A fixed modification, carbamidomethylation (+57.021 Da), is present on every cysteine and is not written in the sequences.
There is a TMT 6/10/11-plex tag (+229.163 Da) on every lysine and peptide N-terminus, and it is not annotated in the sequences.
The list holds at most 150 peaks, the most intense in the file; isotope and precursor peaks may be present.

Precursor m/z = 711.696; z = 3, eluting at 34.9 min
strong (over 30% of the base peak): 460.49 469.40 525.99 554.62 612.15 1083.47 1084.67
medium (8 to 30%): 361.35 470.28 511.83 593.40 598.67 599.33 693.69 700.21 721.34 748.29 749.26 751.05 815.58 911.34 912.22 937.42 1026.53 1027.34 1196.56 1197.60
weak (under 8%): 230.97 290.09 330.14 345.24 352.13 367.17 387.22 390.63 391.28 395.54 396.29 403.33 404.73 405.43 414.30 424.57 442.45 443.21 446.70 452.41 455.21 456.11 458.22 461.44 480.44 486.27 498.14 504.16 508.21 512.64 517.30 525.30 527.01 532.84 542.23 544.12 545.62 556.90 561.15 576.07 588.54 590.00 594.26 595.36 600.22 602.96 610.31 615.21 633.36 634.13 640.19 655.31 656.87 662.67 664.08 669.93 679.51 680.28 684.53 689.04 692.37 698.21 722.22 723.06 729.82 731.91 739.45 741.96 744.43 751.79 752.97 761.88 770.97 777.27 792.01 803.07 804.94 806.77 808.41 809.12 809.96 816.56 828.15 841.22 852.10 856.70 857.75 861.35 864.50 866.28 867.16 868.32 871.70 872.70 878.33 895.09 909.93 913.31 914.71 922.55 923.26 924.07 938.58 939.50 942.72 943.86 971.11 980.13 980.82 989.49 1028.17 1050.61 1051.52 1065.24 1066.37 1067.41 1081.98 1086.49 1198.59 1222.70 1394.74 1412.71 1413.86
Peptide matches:
1) HLLQSEIGDYDETLDR: confident, 99%
Elemental formula: C89[13C]4H146N23[15N]O33 | Monoisotopic mass: 2132.0589 Da | Matched intensity: 55% | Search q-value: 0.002 | Protein: FERM, ARHGEF and pleckstrin domain-containing protein 2 (FARP2, O94887) | Taxon: Homo sapiens | Cleavage: one end was not made by the enzyme | Stretches of unproven order: H1-L2, T13-L14
Peaks accounted for: 290.09 (y2) | 361.35 (b4 2+) | 469.40 (b6 2+) | 480.44 (b2) | 504.16 (y4) | 525.99 (b7 2+) | 542.23 (y9 2+) | 554.62 (b8 2+) | 593.40 (b3) | 598.67 (y10 2+) | 612.15 (b9 2+) | 633.36 (y5) | 693.69 (b10 2+) | 721.34 (b4) | 722.22 (b4 13C) | 748.29 (y6) | 751.05 (b11 2+) | 770.97 (y13 2+) | 808.41 (b5) | 815.58 (b12 2+) | 911.34 (y7) | 922.55 (b14 2+) | 937.42 (b6) | 938.58 (b6 13C) | 980.13 (b15 2+) | 1026.53 (y8) | 1050.61 (b7) | 1051.52 (b7 13C) | 1083.47 (y9) | 1196.56 (y10) | 1222.70 (b9) | 1412.71 (y12)

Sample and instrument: The material is from Homo sapiens. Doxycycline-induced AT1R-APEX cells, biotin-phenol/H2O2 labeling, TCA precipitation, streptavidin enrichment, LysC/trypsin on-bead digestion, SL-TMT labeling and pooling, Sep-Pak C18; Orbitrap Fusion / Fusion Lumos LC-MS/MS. enzyme=trypsin. Fragmentation method: CID. Fragment tolerance: 0.5 m/z.